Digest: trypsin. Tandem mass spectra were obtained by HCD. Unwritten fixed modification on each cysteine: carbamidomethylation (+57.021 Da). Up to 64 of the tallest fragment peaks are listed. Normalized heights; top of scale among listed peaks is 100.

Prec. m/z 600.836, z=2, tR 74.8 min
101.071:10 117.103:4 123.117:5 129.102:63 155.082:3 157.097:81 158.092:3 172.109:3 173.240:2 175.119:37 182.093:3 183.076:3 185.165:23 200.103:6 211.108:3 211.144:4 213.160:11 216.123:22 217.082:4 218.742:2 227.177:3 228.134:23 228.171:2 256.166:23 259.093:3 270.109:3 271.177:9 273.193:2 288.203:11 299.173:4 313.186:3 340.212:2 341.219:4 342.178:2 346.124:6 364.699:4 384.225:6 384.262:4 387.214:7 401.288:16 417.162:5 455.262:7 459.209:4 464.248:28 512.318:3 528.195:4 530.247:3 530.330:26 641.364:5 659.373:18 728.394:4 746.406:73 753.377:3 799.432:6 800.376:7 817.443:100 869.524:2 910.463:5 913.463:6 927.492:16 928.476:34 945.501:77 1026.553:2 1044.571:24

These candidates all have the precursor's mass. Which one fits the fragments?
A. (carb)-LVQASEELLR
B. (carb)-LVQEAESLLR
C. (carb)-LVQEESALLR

(carb)-LVQASEELLR, listed as A.

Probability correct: 99%
Fragment ions: imm. Q = 101.07; a1 = 129.10; b1 = 157.10; y1-NH3 = 158.09; int. QA-CO = 172.11; y1 = 175.12; int. QA = 200.10; int. SE = 217.08; int. LL = 227.18; int. VQ = 228.13; a2 = 228.17; b2 = 256.17; int. EE = 259.09; y2-NH3 = 271.18; y2 = 288.20; int. VQA = 299.17; int. SEE = 346.12; y6-H2O²⁺ = 364.70; b3 = 384.23; y3-NH3 = 384.26; y3 = 401.29; int. ASEE = 417.16; b4 = 455.26; int. SEEL = 459.21; y8-H2O²⁺ = 464.25; y4-H2O = 512.32; y4 = 530.33; y5-H2O = 641.36; y5 = 659.37; y6-H2O = 728.39; y6 = 746.41; y7-H2O = 799.43; b7 = 800.38; y7 = 817.44; b8 = 913.46; y8-H2O = 927.49; y8-NH3 = 928.48; y8 = 945.50; b9 = 1026.55; y9 = 1044.57